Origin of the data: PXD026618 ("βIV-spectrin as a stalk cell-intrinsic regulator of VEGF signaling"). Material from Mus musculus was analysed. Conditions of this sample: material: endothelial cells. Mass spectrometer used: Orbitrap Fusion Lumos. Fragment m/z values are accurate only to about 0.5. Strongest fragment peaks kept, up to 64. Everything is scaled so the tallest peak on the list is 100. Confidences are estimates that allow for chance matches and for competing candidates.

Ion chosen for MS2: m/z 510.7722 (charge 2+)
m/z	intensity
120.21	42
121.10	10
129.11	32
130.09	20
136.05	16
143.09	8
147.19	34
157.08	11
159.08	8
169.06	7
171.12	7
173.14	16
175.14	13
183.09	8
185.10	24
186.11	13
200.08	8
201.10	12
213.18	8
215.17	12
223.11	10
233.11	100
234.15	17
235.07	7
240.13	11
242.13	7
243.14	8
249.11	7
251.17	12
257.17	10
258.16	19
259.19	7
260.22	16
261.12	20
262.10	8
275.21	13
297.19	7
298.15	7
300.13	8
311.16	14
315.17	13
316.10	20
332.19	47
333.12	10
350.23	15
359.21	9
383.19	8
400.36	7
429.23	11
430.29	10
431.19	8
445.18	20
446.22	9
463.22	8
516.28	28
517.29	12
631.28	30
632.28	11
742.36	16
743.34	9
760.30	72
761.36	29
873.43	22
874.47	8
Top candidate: FLEDALGQK
Probability correct: 90%
Lower-ranked matches: [Acetyl]-LFEEKANK, 5%
PTMs: none; Calculated monoisotopic mass: 1019.5288 Da; Intensity explained: 54%
Explained peaks, taking the likeliest candidate:
m/z 147.19: y1
m/z 275.21: y2
m/z 332.19: y3
m/z 445.18: y4
m/z 223.11: y4^2+
m/z 516.28: y5
m/z 631.28: y6
m/z 316.10: y6^2+
m/z 760.30: y7
m/z 873.43: y8
m/z 261.12: b2
m/z 129.11: y1-H2O
m/z 257.17: y2-H2O
m/z 258.16: y2-NH3
m/z 315.17: y3-NH3
m/z 742.36: y7-H2O
m/z 243.14: b2-H2O
m/z 233.11: a2
m/z 517.29: y5 M+1
m/z 632.28: y6 M+1
m/z 761.36: y7 M+1